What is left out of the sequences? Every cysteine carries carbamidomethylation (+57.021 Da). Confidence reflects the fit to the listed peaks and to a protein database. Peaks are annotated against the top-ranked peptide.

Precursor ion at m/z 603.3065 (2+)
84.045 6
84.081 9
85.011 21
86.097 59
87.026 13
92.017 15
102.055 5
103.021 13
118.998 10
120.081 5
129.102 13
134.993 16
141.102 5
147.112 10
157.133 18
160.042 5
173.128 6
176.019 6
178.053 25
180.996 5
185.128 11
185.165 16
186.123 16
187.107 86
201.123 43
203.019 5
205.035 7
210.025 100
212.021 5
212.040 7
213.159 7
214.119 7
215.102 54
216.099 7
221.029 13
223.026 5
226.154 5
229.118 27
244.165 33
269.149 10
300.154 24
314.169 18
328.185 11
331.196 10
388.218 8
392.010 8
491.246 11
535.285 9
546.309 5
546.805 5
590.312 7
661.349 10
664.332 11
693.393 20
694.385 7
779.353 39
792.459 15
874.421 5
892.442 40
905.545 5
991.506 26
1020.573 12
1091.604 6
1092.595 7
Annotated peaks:
- 147.11: y1
- 244.17: y2
- 331.20: y3
- 388.22: y4
- 535.29: y5
- 664.33: y6
- 779.35: y7
- 892.44: y8
- 991.51: y9
- 215.10: b2
- 314.17: b3
- 129.10: y1-H2O
- 226.15: y2-H2O
- 874.42: y8-H2O
- 187.11: a2
- 328.19: int(VLD)
- 84.05: immonium E-H2O
- 84.08: immonium K-NH3
- 86.10: immonium L/I
- 102.06: immonium E
- 120.08: immonium F
Potential peptides:
  N[+0.9840]VVLDEFGSPK - 98%
Modified residues: deamidation on N1; Chemical formula: C54H84N12O19; Calculated monoisotopic mass: 1204.5976 Da; Precursor error: +0.7 ppm; Matched intensity: 44%; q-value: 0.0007; Order not fixed by the main ion series: N1-V2

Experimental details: Origin (species): Arabidopsis thaliana. Proteins were digested with trypsin. Mass spectrometer used: Q Exactive.